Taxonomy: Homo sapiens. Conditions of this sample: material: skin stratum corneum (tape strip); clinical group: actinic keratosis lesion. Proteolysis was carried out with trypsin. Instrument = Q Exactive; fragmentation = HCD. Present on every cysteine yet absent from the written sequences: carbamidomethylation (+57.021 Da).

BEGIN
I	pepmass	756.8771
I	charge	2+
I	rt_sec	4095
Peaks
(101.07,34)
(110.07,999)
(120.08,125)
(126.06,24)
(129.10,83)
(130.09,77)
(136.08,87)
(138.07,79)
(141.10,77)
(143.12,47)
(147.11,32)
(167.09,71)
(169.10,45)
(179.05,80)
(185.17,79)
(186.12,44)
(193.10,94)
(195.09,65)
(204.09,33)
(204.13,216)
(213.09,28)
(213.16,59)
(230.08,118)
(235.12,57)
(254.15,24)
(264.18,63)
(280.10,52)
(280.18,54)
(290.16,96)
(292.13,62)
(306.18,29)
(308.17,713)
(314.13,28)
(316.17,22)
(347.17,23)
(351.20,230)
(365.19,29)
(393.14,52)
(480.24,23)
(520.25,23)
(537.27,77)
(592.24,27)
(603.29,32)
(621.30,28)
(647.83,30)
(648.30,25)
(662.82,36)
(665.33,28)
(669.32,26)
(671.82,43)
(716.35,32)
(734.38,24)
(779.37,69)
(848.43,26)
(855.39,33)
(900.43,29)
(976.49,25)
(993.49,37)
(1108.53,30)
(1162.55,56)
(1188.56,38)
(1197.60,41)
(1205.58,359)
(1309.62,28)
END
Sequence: no peptide assigned
Measured neutral mass: 1511.740 Da